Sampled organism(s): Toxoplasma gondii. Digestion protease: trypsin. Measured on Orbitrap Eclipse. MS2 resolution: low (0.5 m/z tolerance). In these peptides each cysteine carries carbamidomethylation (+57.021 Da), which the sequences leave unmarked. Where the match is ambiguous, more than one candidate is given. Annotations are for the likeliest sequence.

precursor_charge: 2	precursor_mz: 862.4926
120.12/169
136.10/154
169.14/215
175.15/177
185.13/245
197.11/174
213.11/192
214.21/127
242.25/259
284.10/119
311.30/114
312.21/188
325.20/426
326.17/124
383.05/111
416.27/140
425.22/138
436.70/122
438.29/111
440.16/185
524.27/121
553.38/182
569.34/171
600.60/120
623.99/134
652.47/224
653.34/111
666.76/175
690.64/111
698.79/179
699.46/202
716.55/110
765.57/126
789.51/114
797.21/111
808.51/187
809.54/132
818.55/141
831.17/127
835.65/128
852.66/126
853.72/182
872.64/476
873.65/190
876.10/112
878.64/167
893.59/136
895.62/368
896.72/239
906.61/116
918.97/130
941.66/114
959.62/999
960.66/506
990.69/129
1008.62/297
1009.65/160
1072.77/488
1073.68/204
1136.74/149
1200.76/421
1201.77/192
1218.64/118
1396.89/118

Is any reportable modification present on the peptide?
Yes. To report: oxidation on M11.

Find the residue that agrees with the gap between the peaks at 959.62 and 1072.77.
The gap is 113.15, which matches leucine or isoleucine (L/I), residue mass 113.08.

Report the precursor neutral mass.
Neutral mass = 2 × (m/z − 1.00728) = 1722.971 Da.

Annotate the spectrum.
175.15 y1 +R | 416.27 y3 +LQ | 872.64 y7 | 959.62 y8 +S | 1072.77 y9 +I | 1200.76 y10 +Q | 1396.89 y12 +PV | 213.11 b2 +LV | 425.22 b4 +DP | 524.27 b5 +V | 652.47 b6 +Q | 765.57 b7 +I | 852.66 b8 +S | 853.72 p-H2O^2+ | 653.34 b6 13C | 873.65 y7 13C | 960.66 y8 13C | 1073.68 y9 13C | 1201.77 y10 13C

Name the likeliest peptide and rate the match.
- LVDPVQISPVM[+15.9949]ILQR (prob. 99%)

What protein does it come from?
CCR4-Not complex component, Not1 protein (TGME49_291140, S8F3L0), residues 2094 to 2108.

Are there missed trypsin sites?
Missed sites: 0.